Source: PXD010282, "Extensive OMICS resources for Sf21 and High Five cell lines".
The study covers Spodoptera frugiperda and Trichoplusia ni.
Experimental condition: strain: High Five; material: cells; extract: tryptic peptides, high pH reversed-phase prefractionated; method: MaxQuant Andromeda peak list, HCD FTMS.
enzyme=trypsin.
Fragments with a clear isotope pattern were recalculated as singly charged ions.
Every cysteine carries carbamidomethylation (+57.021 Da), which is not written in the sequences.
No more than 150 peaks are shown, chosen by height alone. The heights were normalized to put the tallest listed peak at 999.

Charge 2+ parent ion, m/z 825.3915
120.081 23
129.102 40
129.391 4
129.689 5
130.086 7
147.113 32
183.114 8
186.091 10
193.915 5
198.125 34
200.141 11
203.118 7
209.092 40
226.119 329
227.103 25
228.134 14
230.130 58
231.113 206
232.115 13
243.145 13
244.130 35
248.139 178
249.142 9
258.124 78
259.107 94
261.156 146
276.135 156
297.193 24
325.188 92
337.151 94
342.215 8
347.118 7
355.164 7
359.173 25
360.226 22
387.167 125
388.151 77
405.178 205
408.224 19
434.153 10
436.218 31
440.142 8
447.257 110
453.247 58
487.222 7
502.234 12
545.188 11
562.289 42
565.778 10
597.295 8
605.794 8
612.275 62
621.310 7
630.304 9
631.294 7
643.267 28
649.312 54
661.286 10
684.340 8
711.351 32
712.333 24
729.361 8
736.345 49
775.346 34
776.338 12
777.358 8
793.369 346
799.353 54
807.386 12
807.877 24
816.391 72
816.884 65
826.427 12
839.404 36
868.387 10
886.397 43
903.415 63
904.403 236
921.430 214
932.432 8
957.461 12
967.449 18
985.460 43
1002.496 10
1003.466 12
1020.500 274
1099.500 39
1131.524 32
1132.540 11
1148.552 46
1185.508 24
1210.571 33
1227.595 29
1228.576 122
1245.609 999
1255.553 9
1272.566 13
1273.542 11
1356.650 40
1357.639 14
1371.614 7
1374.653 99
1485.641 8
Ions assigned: 147.11 y1 +K, 261.16 y2 +N, 360.23 y3 +V, 447.26 y4 +S, 562.29 y5 +D, 649.31 y6 +S, 736.35 y7 +S, 793.37 y8 +G, 921.43 y9 +Q, 1020.50 y10 +V, 1148.55 y11 +Q, 1245.61 y12 +P, 1374.65 y13 +E, 276.14 b2 +QF, 405.18 b3 +E, 502.23 b4 +P, 729.36 b6 +QV, 129.10 y1-H2O, 130.09 y1-NH3, 243.15 y2-H2O, 244.13 y2-NH3, 342.22 y3-H2O, 776.34 y8-NH3, 903.42 y9-H2O, 904.40 y9-NH3, 1002.50 y10-H2O, 1003.47 y10-NH3, 1131.52 y11-NH3, 565.78 y11-H2O^2, 1227.60 y12-H2O, 1228.58 y12-NH3, 1356.65 y13-H2O, 258.12 b2-H2O, 259.11 b2-NH3, 387.17 b3-H2O, 388.15 b3-NH3, 612.28 b5-H2O, 711.35 b6-H2O, 712.33 b6-NH3, 839.40 b7-H2O, 1185.51 b11-H2O, 1273.54 b12-NH3, 1371.61 b13-H2O, 248.14 a2, 816.39 p-H2O^2, 198.13 internal PQ-CO, 200.14 internal QV-CO, 209.09 internal EP-H2O, 226.12 internal PQ, 227.10 internal EP, 228.13 internal QV, 325.19 internal PQV, 337.15 internal EPQ-H2O, 347.12 internal GSSD, 355.16 internal EPQ, 453.25 internal PQVQ, 120.08 imm F, 249.14 a2 13C
Putative peptide: QFEPQVQGSSDSVNK
Conf.: 0.99
Mods: none
Theoretical neutral mass: 1648.7693 Da
Residues the ladder does not order: Q1-F2